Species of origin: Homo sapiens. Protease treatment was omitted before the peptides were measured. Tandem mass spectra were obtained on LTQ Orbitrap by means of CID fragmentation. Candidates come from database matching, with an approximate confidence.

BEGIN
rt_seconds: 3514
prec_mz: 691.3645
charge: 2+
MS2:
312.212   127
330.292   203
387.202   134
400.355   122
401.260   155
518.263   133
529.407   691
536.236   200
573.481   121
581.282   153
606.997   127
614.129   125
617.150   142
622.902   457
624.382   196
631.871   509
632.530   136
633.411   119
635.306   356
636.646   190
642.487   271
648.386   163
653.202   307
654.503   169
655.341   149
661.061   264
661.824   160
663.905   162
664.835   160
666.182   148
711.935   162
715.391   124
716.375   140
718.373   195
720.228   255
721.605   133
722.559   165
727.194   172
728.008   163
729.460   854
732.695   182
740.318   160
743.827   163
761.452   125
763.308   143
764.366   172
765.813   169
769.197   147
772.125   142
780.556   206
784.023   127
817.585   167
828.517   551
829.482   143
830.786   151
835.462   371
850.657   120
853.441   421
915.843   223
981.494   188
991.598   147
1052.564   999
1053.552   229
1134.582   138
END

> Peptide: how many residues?
13 amino acid residues.

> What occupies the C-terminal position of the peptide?
Threonine (T)

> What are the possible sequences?
SDTSYVSLKAPLT [0.99]

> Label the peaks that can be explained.
518.263 b10-NH3++
729.460 y7
740.318 b7
828.517 y8
981.494 b9
991.598 y9
1052.564 b10
1053.552 b10 M+1